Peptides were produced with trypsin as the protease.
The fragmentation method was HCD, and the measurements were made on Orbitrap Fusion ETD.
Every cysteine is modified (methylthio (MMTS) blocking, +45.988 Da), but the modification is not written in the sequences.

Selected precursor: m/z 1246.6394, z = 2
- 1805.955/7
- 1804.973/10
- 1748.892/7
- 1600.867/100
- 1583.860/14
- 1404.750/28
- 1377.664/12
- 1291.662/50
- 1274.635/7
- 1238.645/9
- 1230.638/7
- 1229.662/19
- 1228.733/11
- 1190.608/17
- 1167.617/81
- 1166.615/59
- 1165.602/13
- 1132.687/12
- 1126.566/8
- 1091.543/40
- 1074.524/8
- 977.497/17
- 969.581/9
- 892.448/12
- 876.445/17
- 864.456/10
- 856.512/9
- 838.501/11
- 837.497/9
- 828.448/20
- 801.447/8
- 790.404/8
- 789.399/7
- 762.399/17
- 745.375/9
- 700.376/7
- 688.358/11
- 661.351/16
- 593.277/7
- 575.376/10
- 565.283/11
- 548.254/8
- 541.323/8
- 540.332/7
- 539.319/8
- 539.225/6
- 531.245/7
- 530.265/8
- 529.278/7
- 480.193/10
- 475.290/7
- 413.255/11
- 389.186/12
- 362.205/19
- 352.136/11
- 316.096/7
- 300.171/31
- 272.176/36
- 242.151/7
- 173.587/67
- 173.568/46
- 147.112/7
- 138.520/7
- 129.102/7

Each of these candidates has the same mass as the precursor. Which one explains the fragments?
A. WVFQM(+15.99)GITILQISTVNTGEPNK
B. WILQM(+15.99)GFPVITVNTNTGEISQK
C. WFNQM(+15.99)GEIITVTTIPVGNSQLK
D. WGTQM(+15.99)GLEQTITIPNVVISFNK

Selected: B, WILQM(+15.99)GFPVITVNTNTGEISQK.

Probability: 0.90
Annotated peaks: 147.112 (y1), 362.205 (y3), 475.290 (y4), 661.351 (y6), 762.399 (y7), 876.445 (y8), 977.497 (y9), 1091.543 (y10), 1190.608 (y11), 1291.662 (y12), 1404.750 (y13), 1600.867 (y15), 1804.973 (y17), 300.171 (b2), 413.255 (b3), 541.323 (b4), 688.358 (b5), 745.375 (b6), 892.448 (b7), 129.102 (y1-18), 1074.524 (y10-17), 1274.635 (y12-17), 1583.860 (y15-17), 828.448 (b7-64), 272.176 (a2), 864.456 (a7), 242.151 (LQ internal), 352.136 (M(+15.99)GF internal), 389.186 (LQM(+15.99) internal), 480.193 (QM(+15.99)GF internal)